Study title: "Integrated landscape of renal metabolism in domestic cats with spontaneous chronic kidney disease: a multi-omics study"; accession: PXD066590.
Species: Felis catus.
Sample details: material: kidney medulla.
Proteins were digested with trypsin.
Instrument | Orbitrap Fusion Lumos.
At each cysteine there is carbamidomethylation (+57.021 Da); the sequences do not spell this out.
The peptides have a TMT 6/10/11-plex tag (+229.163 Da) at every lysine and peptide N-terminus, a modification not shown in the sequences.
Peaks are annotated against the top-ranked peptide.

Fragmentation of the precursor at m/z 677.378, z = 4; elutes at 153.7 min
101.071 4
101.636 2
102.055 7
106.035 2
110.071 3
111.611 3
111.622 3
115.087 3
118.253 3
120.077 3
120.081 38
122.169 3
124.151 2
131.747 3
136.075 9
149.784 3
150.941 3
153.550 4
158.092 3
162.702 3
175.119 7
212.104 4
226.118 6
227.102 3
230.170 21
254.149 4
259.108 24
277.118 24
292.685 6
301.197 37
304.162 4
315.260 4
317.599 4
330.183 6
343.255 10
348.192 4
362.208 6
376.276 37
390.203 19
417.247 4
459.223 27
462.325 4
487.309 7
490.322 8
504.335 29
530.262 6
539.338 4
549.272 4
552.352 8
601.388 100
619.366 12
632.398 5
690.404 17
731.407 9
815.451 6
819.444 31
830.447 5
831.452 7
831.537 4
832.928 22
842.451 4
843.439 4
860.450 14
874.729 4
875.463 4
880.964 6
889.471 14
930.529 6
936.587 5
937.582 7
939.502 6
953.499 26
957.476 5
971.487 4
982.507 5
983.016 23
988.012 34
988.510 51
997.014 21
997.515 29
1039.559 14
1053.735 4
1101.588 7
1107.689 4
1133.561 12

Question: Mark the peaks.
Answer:
imm. Q 101.071
imm. E 102.055
imm. F 120.081
int(PQ) 226.118
cleaved tag 230.170
int(FE-H2O) 259.108
int(FE) 277.118
y3-NH3++ 292.685
y3++ 301.197
a1 315.260
b1 343.255
y1 376.276
a2 462.325
y2-NH3 487.309
b2 490.322
y2 504.335
y3 601.388
b3 619.366
b4 690.404
b5 819.444
b12++ 832.928
b13-NH3++ 880.964
b13++ 889.471
b14++ 953.499
b15-H2O++ 988.012
b15-NH3++ 988.510
b15++ 997.014
b15++ iso1 997.515
b8 1133.561

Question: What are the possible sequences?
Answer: LFEAEAQDLFRDIQSLPQK
Probability correct: 0.99

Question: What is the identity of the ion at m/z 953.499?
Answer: It is b14++ at m/z 953.499: the first 14 residues (LFEAEAQDLFRDIQ), charge 2+.

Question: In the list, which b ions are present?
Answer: b1, b2, b3, b4, b5, b8, b12, b13, b14 and b15.

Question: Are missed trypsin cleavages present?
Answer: Yes; the enzyme missed 1, after R11.

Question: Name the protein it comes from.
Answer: EH domain containing 4 (EHD4, A0ABI7XMM9), residues 302 to 320.